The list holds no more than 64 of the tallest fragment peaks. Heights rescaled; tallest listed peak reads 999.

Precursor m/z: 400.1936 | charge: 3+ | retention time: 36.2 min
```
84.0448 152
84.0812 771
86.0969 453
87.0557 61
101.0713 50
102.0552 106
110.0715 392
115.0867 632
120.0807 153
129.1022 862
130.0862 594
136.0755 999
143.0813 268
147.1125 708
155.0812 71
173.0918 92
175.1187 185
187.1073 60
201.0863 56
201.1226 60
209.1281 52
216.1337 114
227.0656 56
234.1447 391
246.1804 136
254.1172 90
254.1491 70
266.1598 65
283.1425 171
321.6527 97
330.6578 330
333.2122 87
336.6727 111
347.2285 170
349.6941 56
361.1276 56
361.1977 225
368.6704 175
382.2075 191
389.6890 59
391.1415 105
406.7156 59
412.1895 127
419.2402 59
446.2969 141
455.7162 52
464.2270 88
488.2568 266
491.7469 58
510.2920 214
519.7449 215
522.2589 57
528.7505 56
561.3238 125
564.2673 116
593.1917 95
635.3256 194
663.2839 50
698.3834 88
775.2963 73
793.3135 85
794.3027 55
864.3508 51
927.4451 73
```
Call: AAEDNHDLSVK (99%)
Calculated mass: 1197.5626 Da
Taxon: Saccharomyces cerevisiae
Precursor neutral mass: 1197.559 Da
Stretches of unproven order: none
Fragment matches:
```
84.0448 152 [imm E-H2O]
84.0812 771 [imm K-NH3]
86.0969 453 [imm L/I]
87.0557 61 [imm N]
101.0713 50 [?]
102.0552 106 [imm E]
110.0715 392 [imm H]
115.0867 632 [a2]
120.0807 153 [?]
129.1022 862 [y1-H2O]
130.0862 594 [y1-NH3]
136.0755 999 [?]
143.0813 268 [b2]
147.1125 708 [y1]
155.0812 71 [?]
173.0918 92 [?]
175.1187 185 [?]
187.1073 60 [?]
201.0863 56 [?]
201.1226 60 [?]
209.1281 52 [?]
216.1337 114 [?]
227.0656 56 [?]
234.1447 391 [?]
246.1804 136 [y2]
254.1172 90 [?]
254.1491 70 [?]
266.1598 65 [?]
283.1425 171 [?]
321.6527 97 [?]
330.6578 330 [?]
333.2122 87 [y3]
336.6727 111 [?]
347.2285 170 [?]
349.6941 56 [y6²⁺]
361.1276 56 [?]
361.1977 225 [?]
368.6704 175 [?]
382.2075 191 [?]
389.6890 59 [?]
391.1415 105 [?]
406.7156 59 [y7²⁺]
412.1895 127 [?]
419.2402 59 [?]
446.2969 141 [y4]
455.7162 52 [y8-NH3²⁺]
464.2270 88 [y8²⁺]
488.2568 266 [?]
491.7469 58 [?]
510.2920 214 [?]
519.7449 215 [y9-H2O²⁺]
522.2589 57 [?]
528.7505 56 [y9²⁺]
561.3238 125 [y5]
564.2673 116 [y10²⁺]
593.1917 95 [?]
635.3256 194 [?]
663.2839 50 [?]
698.3834 88 [y6]
775.2963 73 [?]
793.3135 85 [?]
794.3027 55 [?]
864.3508 51 [?]
927.4451 73 [y8]
```

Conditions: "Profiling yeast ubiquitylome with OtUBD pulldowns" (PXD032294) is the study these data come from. The analysed material came from Saccharomyces cerevisiae. Proteins were digested with trypsin. The instrument was Q Exactive.